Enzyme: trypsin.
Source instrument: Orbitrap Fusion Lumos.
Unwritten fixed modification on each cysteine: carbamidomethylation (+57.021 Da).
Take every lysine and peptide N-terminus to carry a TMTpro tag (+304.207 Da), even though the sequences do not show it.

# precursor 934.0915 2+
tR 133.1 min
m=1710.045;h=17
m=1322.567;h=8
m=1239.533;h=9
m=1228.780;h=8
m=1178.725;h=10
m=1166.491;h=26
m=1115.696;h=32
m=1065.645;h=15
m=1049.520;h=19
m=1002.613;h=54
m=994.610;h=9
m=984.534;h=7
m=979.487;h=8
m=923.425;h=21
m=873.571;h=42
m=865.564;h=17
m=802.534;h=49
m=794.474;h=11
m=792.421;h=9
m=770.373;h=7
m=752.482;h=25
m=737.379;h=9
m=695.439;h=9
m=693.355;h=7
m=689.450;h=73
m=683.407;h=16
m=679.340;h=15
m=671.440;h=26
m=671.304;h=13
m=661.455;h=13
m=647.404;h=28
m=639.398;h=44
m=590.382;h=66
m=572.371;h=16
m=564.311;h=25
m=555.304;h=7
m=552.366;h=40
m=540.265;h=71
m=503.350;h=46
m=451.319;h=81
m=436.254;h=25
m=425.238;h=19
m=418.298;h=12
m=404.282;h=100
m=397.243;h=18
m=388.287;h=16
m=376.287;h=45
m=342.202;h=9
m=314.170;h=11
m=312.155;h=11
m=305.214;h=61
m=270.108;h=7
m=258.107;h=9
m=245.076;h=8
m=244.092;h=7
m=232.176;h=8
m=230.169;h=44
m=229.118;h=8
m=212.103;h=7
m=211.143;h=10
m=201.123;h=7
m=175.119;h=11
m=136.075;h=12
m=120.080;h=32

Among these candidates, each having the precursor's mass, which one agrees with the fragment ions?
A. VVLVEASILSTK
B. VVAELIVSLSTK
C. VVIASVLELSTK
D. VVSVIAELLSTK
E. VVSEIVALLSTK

Answer: D
Matched b and y ions stand at 10 for A, 9 for B, 10 for C, 17 for D and 11 for E.

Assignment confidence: high
Peak labels: y(1) = 451.319; y(2) = 552.366; y(3) = 639.398; y(4) = 752.482; y(5) = 865.564; y(6) = 994.610; y(7) = 1065.645; y(8) = 1178.725; b(1) = 404.282; b(2) = 503.350; b(3) = 590.382; b(4) = 689.450; b(5) = 802.534; b(6) = 873.571; b(7) = 1002.613; b(8) = 1115.696; b(9) = 1228.780; b(3)-H2O = 572.371; b(4)-H2O = 671.440; a(1) = 376.287; a(4) = 661.455; internal-LS = 201.123; internal-IAE = 314.170; cleaved tag = 305.214